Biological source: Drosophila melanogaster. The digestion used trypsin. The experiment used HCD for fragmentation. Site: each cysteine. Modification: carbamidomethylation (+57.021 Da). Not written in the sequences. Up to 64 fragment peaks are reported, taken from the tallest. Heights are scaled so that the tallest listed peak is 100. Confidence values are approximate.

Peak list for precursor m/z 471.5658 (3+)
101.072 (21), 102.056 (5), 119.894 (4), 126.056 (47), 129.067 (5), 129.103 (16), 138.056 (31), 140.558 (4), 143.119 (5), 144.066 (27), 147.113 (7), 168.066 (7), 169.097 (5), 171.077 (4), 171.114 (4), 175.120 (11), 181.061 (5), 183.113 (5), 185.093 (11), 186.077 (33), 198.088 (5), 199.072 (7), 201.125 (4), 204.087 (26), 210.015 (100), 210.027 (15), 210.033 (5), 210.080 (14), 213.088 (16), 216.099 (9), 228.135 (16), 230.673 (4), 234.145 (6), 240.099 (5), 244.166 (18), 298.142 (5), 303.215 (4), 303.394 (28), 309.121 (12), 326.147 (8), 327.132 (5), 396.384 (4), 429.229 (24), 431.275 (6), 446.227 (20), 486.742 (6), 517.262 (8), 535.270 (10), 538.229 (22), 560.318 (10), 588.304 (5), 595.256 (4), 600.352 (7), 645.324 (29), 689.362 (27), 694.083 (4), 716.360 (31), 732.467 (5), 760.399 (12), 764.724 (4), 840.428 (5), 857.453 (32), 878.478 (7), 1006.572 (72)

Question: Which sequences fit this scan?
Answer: QSQPDPAEEQKR
ID confidence: high
Alternatives: none in contention

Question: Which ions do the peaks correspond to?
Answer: 175.120 (y1) | 303.215 (y2) | 431.275 (y3) | 560.318 (y4) | 689.362 (y5) | 760.399 (y6) | 857.453 (y7) | 429.229 (y7^2+) | 486.742 (y8^2+) | 535.270 (y9^2+) | 216.099 (b2) | 840.428 (y7-NH3) | 198.088 (b2-H2O) | 199.072 (b2-NH3) | 326.147 (b3-H2O) | 327.132 (b3-NH3) | 538.229 (b5-H2O) | 101.072 (a1) | 298.142 (PAE internal) | 102.056 (E immonium)